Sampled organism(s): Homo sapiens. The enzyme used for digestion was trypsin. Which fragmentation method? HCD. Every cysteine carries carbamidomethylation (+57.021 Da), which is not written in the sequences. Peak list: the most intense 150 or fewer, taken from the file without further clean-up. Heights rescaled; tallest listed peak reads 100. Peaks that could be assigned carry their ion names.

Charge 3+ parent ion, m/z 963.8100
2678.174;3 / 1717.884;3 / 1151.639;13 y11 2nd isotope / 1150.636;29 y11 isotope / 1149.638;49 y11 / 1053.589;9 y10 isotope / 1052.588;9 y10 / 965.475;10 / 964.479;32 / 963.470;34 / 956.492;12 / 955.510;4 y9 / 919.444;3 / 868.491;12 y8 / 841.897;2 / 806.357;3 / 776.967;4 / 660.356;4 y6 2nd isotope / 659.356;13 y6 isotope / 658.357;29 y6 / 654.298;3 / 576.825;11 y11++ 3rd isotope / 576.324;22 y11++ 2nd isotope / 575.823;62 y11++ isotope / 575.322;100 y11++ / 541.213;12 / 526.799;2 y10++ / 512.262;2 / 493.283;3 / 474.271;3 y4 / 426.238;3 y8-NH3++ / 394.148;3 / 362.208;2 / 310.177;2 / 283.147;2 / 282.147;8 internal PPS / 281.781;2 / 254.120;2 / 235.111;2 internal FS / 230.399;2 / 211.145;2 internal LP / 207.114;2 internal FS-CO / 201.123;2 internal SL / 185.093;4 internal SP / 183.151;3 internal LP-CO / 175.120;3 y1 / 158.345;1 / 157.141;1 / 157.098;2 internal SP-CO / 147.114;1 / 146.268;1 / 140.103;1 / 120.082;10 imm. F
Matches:
1) QCFSPSLQSFVSSN[+0.9840]GLPPSPIPSPTTR (confidence 0.70)
2) QCFSPSLQ[+0.9840]SFVSSNGLPPSPIPSPTTR (confidence 0.10)
3) Q[+0.9840]CFSPSLQSFVSSNGLPPSPIPSPTTR (confidence 0.05)
The peaks do not settle the modification site.
Protein match: PPP2R1A-PPP2R2A-interacting phosphatase regulator 1 (PABIR1, Q96E09)
Residues: 155-181
Protein's organism: Homo sapiens
Measured neutral mass: 2888.408 Da